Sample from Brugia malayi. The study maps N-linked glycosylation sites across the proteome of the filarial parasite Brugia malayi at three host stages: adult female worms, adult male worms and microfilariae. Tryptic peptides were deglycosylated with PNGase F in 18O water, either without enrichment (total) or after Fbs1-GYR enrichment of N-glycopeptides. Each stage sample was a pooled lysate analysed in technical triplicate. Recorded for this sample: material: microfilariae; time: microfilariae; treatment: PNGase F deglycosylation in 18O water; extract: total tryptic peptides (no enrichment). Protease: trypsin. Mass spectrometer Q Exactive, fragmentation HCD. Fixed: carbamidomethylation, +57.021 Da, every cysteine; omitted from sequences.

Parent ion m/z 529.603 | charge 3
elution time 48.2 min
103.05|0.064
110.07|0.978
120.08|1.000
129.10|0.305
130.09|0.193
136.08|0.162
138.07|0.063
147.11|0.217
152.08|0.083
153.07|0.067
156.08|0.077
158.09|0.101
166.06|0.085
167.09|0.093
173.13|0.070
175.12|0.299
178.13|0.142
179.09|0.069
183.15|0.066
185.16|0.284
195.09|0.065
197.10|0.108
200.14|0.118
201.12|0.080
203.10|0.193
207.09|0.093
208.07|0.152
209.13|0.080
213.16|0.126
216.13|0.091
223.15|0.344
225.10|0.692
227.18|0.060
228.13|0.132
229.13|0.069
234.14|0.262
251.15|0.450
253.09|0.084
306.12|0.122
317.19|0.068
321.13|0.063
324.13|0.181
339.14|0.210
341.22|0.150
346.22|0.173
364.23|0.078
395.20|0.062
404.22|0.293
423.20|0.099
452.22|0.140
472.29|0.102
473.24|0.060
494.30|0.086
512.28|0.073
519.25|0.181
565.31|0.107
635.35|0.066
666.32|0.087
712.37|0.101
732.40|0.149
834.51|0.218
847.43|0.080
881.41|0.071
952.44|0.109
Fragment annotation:
175.12 → y1 +R
317.19 → y3 +AA
404.22 → y4 +S
519.25 → y5 +D
666.32 → y6 +F
881.41 → y9 +SGA
952.44 → y10 +A
213.16 → b2 +LV
635.35 → b6
158.09 → y1-NH3
229.13 → y2-NH3
185.16 → a2
324.13 → internal ADH
395.20 → internal HVAS
423.20 → internal VADH
110.07 → imm(H)
120.08 → imm(F)
Potential peptides: {"LVADHVASGAFDSAAR": "99%"}
Monoisotopic mass: 1585.7849 Da
Backbone bonds with an ion: 8 of 15
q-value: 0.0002
Precursor neutral mass: 1585.787 Da
Order taken from the database: L1-V2, A3-V6, S8-A10
Another precursor seems to contribute: SHNLLFISK [z=2] - y1 147.11, b2 225.10, y2 234.14, b3 339.14, b4 452.22, y4 494.30, b5 565.31, b6 712.37, y7 834.51